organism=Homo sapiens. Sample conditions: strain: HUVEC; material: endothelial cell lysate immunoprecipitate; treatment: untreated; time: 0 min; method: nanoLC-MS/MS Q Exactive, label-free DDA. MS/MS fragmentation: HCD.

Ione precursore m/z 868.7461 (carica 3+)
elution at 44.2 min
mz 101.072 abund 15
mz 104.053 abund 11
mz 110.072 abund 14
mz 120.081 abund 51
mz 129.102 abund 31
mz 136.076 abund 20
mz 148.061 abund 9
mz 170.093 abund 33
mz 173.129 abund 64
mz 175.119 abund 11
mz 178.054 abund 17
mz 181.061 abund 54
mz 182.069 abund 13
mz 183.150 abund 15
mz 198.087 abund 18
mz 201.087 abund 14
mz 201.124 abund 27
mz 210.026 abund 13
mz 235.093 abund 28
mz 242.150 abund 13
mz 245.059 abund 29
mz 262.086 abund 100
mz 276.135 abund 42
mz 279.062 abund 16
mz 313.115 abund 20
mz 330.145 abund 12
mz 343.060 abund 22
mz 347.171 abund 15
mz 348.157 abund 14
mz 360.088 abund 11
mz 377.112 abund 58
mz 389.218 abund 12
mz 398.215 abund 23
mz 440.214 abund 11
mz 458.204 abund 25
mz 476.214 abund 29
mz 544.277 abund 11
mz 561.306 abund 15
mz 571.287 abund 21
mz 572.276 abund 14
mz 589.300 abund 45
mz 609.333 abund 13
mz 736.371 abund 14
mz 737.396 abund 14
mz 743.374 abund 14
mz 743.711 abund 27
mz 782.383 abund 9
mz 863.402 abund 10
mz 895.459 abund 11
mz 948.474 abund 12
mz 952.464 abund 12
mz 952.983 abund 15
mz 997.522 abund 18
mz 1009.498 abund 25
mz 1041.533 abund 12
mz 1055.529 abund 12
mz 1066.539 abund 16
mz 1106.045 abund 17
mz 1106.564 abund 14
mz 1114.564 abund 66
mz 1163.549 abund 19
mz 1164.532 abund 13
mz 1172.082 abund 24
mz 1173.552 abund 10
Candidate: NM(+15.99)DPLNDNIATLLHQSSDKFVSE
Probability: 0.90
Molecular formula: C110H174N30O41S
Calculated monoisotopic mass: 2603.2173 Da
Mass error: -0.3 ppm
Explained intensity: 38%
Protein's organism: Homo sapiens
Peak assignments: 101.072 Imm-Q, 104.053 Imm-M, 110.072 Imm-H, 120.081 Imm-F, 148.061 y1, 198.087 b2-CH4SO, 235.093 y2, 245.059 b2-NH3, 262.086 b2, 313.115 b3-CH4SO, 360.088 b3-NH3, 377.112 b3, 440.214 int DPLN, 609.333 y5, 1009.498 y18++, 1106.045 y20-NH3++, 1114.564 y20++, 1163.549 y10, 1172.082 y21++